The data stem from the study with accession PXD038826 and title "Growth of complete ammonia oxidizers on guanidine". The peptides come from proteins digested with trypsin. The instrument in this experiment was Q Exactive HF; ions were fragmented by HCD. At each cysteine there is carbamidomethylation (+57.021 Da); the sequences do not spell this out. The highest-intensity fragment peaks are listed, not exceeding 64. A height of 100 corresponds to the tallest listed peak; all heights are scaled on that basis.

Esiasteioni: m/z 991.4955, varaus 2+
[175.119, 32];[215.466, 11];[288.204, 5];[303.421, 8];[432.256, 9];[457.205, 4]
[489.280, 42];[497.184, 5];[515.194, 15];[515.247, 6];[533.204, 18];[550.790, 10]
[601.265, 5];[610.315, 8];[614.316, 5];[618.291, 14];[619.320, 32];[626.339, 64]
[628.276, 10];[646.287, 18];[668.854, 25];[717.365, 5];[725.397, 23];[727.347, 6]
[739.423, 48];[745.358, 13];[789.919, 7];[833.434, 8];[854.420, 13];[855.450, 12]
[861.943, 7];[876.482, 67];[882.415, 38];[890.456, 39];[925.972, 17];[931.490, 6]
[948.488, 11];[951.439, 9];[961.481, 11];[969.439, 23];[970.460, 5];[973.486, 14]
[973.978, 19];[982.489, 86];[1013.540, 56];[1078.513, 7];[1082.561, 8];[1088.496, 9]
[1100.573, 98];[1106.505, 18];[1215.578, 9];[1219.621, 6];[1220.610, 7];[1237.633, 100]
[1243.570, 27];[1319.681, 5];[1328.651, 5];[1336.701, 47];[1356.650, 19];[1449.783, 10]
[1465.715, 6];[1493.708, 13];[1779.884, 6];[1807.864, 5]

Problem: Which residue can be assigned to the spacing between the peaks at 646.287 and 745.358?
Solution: The gap equals 99.071 and corresponds to valine (V), which has a residue mass of 99.068.

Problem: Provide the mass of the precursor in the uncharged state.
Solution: 1980.976 Da, calculated as (m/z − 1.00728) × 2.

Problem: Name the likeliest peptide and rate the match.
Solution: MAGGSEIVHSHHLHGGSIR [99%]

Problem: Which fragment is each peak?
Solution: y1 175.12, y2 288.20, y4 432.26, y5 489.28, b6-H2O 515.19, b6 533.20, y10(2+) 550.79, y11-H2O(2+) 610.32, a7 618.29, y11(2+) 619.32, y6 626.34, b7-H2O 628.28, b7 646.29, y12(2+) 668.85, a8 717.37, y13(2+) 725.40, b8-H2O 727.35, y7 739.42, b8 745.36, y14(2+) 789.92, y15(2+) 833.43, a9 854.42, y16(2+) 861.94, y8 876.48, b9 882.42, y17(2+) 890.46, y18(2+) 925.97, b10-H2O 951.44, b10 969.44, precursor-H2O(2+) 982.49, y9 1013.54, a11 1078.51, y10-H2O 1082.56, b11-H2O 1088.50, y10 1100.57, b11 1106.51, a12 1215.58, y11-H2O 1219.62, y11-NH3 1220.61, y11 1237.63, b12 1243.57, y12-NH3 1319.68, a13 1328.65, y12 1336.70, b13 1356.65, y13 1449.78, a14 1465.72, b14 1493.71, a18 1779.88, b18 1807.86